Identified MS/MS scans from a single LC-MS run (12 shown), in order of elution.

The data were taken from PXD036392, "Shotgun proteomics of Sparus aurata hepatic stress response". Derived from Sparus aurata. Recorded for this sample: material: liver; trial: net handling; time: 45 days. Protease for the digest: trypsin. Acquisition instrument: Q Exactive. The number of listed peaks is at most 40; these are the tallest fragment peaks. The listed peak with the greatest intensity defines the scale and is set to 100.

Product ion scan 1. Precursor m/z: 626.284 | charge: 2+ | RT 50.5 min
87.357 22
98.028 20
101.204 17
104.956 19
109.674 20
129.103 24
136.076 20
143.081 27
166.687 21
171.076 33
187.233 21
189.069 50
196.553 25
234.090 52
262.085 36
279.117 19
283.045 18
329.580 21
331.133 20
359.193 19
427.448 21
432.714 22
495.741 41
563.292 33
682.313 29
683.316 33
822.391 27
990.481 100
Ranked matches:
- C(cam)TPAC(cam)VSFGPR - 90%
Molecular formula: C52H82N16O16S2 | Theoretical neutral mass: 1250.5536 Da | Bond coverage: 3 of 10
Assignments: 563.292 y5, 822.391 y7 +C(cam)V, 990.481 y9 +PA, 495.741 y9^2, 262.085 b2 +C(cam)T, 234.090 a2

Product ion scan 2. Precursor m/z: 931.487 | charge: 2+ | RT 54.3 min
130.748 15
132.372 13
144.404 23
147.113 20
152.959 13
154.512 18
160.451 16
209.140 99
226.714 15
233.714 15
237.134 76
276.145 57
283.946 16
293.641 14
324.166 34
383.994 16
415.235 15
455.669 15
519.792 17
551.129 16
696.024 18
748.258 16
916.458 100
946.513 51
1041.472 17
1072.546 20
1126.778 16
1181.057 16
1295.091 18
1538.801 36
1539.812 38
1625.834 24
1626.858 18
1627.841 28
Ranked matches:
- HVSPAGAAVGVPLTEEEAK - 90%
Molecular formula: C81H132N22O28 | Theoretical neutral mass: 1860.9581 Da | Bond coverage: 5 of 18
Assignments: 147.113 y1 +K, 916.458 y8, 1072.546 y10 +GV, 1538.801 y16, 1625.834 y17 +S, 237.134 b2 +HV, 324.166 b3 +S, 946.513 b11, 209.140 a2, 1539.812 y16 13C

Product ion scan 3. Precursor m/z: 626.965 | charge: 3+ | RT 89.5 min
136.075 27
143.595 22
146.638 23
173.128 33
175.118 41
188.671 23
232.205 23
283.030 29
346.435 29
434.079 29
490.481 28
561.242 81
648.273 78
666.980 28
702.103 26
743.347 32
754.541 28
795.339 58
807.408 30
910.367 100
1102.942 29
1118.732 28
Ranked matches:
- FSHQGVSLIDFSPC(cam)ER - 90%
Molecular formula: C82H123N23O26S | Theoretical neutral mass: 1877.8730 Da | Bond coverage: 6 of 15
Assignments: 175.118 y1 +R, 561.242 y4 +PC(cam)E, 648.273 y5 +S, 795.339 y6 +F, 910.367 y7 +D, 743.347 b7

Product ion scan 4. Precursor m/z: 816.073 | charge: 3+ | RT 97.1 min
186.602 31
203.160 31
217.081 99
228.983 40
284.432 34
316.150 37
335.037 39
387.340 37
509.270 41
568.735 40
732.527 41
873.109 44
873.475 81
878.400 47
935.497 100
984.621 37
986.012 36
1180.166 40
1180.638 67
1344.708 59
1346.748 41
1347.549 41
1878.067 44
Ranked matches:
- SEVC(cam)TPGGTTIYGLHTLEQGGLR - 90%
Molecular formula: C104H168N30O36S | Theoretical neutral mass: 2445.1958 Da | Bond coverage: 6 of 22
Assignments: 873.475 y8, 1180.638 y11 +GLH, 935.497 y18^2, 986.012 y19^2 +T, 217.081 b2 +SE, 316.150 b3 +V

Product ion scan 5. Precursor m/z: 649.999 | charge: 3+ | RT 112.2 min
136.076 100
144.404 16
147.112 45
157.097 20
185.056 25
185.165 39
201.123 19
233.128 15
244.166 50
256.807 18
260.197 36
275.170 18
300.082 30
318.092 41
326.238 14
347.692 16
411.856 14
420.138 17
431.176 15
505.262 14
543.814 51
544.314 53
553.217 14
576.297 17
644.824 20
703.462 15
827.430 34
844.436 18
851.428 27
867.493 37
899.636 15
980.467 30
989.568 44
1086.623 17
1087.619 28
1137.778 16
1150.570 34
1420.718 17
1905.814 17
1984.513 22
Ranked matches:
- YPSLSLHGIEGAFAETGAK - 90%
Molecular formula: C88H134N22O28 | Theoretical neutral mass: 1946.9738 Da | Bond coverage: 8 of 18
Assignments: 147.112 y1 +K, 275.170 y3 +GA, 505.262 y5 +ET, 576.297 y6 +A, 851.428 y9 +GAF, 980.467 y10 +E, 1150.570 y12 +GI, 844.436 y17^2, 201.123 y2-17, 233.128 a2, 136.076 Y immonium

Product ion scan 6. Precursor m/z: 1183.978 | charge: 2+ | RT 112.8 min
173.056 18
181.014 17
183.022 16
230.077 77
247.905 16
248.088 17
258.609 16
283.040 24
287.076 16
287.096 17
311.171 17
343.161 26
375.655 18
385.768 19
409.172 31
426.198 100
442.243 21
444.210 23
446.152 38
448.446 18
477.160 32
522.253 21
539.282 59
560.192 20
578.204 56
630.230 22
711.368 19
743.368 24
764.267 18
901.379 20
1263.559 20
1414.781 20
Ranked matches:
- DNLTLWTSENQGDEGETGDGDN - 90%
Molecular formula: C94H139N27O45 | Theoretical neutral mass: 2365.9418 Da | Bond coverage: 8 of 21
Assignments: 248.088 y2 +DN, 477.160 y5 +GDG, 578.204 y6 +T, 764.267 y8 +GE, 230.077 b2 +DN, 343.161 b3 +L, 444.210 b4 +T, 743.368 b6 +LW, 287.096 y3-18, 560.192 y6-18, 426.198 b4-18, 539.282 b5-18, 173.056 int. GD

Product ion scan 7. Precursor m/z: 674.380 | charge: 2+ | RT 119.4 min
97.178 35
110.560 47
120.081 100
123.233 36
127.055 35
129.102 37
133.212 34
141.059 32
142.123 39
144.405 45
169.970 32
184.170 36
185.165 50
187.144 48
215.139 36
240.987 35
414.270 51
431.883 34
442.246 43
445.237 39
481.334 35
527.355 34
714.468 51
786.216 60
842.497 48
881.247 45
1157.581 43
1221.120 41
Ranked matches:
- LTSGFSLDLGPLK - 90%
Molecular formula: C62H102N14O19 | Theoretical neutral mass: 1346.7446 Da | Bond coverage: 4 of 12
Assignments: 414.270 y4, 527.355 y5 +L, 842.497 y8 +SLD, 215.139 b2 +LT, 129.102 y1-18, 187.144 a2, 120.081 F immonium

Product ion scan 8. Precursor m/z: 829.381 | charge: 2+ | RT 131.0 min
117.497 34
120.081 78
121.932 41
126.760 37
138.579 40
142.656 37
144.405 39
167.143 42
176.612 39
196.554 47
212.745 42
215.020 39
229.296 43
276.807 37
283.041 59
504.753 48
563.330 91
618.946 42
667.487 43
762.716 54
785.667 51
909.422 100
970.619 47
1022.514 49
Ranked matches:
- TEFEELC(cam)ADLFQR - 90%
Molecular formula: C72H108N18O25S | Theoretical neutral mass: 1656.7454 Da | Bond coverage: 3 of 12
Assignments: 563.330 y4, 909.422 y7 +C(cam)AD, 1022.514 y8 +L, 120.081 F immonium

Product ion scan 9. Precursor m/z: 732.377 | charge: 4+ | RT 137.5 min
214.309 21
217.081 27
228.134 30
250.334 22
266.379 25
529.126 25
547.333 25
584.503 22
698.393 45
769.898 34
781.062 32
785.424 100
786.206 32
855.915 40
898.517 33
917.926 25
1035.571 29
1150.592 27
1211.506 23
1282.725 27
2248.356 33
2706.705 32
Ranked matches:
- SINDAYVLLNLGDSVTTDHISPAGNIAR - 90%
Molecular formula: C126H204N36O44 | Theoretical neutral mass: 2925.4832 Da | Bond coverage: 7 of 27
Assignments: 698.393 y7, 785.424 y8 +S, 898.517 y9 +I, 1035.571 y10 +H, 1150.592 y11 +D, 769.898 y15^2, 855.915 y17^2 +GD, 217.081 int. TD, 228.134 int. IN

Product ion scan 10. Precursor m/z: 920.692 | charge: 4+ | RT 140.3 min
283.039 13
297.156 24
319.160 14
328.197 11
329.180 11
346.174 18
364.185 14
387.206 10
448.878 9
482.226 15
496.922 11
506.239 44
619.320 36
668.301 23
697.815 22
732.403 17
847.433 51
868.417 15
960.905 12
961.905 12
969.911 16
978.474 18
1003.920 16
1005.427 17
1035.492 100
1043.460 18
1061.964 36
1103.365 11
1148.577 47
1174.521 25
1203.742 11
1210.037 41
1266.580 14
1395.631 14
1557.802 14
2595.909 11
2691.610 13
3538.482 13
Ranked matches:
- AIIDC(cam)GFEHPSEVQHEC(cam)IPQAILGMDILC(cam)QAK - 90%
Molecular formula: C158H251N43O50S4 | Theoretical neutral mass: 3678.7303 Da | Bond coverage: 12 of 31
Assignments: 506.239 y4, 619.320 y5 +L, 732.403 y6 +I, 847.433 y7 +D, 978.474 y8 +M, 1035.492 y9 +G, 1148.577 y10 +L, 1557.802 y14, 1043.460 b9, 1005.427 b17^2, 1061.964 b18^2 +I, 1174.521 b20^2 +PQ, 1210.037 b21^2 +A, 1266.580 b22^2 +I, 328.197 y3-18, 329.180 y3-17, 297.156 int. PQA, 387.206 int. ILC(cam)

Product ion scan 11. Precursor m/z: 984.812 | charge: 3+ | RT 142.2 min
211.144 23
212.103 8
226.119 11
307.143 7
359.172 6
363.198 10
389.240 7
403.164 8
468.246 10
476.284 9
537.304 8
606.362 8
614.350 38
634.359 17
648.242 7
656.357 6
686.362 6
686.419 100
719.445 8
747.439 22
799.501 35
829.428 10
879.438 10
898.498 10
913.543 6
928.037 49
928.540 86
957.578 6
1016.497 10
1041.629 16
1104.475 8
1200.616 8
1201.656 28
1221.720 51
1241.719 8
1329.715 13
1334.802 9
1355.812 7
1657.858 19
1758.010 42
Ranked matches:
- VSGWGNTM(ox)SSVSGDQLQC(cam)LEIPILSTR picked at isotope +1 - 90%
Molecular formula: C124H203N35O44S2 | Theoretical neutral mass: 2950.4165 Da | Bond coverage: 8 of 26
Assignments: 363.198 y3 +STR, 476.284 y4 +L, 686.419 y6 +PI, 799.501 y7 +I, 928.540 y8 +E, 1041.629 y9 +L, 1201.656 y10 +C(cam), 1329.715 y11 +Q, 656.357 y11-18^2, 226.119 b3-18, 1104.475 b11-18, 211.144 int. IP, 403.164 int. C(cam)LE

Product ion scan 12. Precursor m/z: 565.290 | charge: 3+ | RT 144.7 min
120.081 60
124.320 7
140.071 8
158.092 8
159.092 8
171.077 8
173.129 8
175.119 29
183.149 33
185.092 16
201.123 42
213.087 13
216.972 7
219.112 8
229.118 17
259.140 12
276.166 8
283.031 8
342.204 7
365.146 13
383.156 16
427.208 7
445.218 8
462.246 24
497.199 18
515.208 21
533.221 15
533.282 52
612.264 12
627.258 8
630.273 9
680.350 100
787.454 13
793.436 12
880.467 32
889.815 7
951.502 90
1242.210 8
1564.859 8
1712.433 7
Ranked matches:
- ETSTNPIASIFAWTR - 99%
Molecular formula: C76H116N20O24 | Theoretical neutral mass: 1692.8471 Da | Bond coverage: 10 of 14
Assignments: 175.119 y1 +R, 276.166 y2 +T, 462.246 y3 +W, 533.282 y4 +A, 680.350 y5 +F, 793.436 y6 +I, 880.467 y7 +S, 951.502 y8 +A, 533.221 b5, 630.273 b6 +P, 158.092 y1-17, 259.140 y2-17, 445.218 y3-17, 213.087 b2-18, 515.208 b5-18, 612.264 b6-18, 173.129 int. SI-28, 201.123 int. SI, 219.112 int. FA, 120.081 F immonium, 159.092 W immonium